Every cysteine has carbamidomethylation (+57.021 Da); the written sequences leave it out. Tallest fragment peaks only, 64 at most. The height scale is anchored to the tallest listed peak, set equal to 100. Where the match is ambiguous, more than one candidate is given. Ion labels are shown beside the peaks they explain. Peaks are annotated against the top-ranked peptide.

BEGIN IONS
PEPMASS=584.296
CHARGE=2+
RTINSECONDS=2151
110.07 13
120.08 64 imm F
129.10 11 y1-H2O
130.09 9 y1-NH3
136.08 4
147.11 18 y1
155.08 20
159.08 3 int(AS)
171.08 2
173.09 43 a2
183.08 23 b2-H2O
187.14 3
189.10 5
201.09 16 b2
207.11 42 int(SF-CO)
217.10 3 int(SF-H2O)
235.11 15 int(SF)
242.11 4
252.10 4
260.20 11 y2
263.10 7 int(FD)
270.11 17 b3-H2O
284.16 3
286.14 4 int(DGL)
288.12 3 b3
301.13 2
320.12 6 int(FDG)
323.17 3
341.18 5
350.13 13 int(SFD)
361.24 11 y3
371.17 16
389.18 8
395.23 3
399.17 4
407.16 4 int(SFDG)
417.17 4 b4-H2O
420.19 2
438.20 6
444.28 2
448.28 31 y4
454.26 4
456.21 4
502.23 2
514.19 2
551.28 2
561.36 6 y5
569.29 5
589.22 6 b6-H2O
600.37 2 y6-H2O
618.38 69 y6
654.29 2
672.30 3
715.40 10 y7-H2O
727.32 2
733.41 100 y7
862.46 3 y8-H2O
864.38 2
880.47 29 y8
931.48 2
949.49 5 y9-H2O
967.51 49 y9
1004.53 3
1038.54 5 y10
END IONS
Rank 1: EASFDGLSTIK
Match confidence: almost certain, 99%
Mods: none
Monoisotopic mass: 1166.5819 Da
Intensity explained: 82%
Backbone bonds with an ion: 10 of 10
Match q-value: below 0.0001

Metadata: Sample source (organism): Flavobacterium johnsoniae UW101. Recorded for this sample: strain: UW101; extract: SDS-PAGE gel bands, trypsin digest. Digestion: trypsin. The mass spectrometer was Orbitrap Fusion Lumos.